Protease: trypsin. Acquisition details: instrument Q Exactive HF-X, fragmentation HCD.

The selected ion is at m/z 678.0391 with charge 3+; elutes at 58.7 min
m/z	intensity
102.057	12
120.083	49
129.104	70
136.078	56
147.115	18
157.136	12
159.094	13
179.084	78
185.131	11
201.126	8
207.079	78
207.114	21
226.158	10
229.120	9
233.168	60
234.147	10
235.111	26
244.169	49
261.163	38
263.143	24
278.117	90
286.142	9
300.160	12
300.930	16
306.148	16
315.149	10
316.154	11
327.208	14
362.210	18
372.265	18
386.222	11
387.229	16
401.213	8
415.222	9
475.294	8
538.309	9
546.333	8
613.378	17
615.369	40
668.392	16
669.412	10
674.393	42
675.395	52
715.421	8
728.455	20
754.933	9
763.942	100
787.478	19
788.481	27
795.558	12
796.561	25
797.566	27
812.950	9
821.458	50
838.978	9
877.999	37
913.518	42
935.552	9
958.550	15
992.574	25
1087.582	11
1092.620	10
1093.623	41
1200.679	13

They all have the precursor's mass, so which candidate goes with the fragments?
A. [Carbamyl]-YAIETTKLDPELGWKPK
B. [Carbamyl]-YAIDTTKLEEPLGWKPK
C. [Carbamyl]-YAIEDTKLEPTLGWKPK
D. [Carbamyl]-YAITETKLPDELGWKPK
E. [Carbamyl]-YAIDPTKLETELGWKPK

[Carbamyl]-YAIDPTKLETELGWKPK, candidate E. b and y ion matches: 10 for A, 11 for B, 10 for C, 10 for D and 13 for E.

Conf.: 0.85
Ions assigned:
102.057,imm. E
129.104,y1-H2O
136.078,imm. Y
147.115,y1
157.136,internal AI-CO
159.094,imm. W
179.084,a1
185.131,internal AI
201.126,internal ID-CO
207.079,b1
226.158,y2-H2O
229.120,internal ID
244.169,y2
278.117,b2
300.160,internal AID
327.208,internal PTK
372.265,y3
615.369,y5
715.421,y12 2+
728.455,y6
754.933,y13-H2O 2+
763.942,y13 2+
812.950,y14-NH3 2+
821.458,y14 2+
877.999,y15 2+
913.518,y16 2+
958.550,y8
1200.679,y10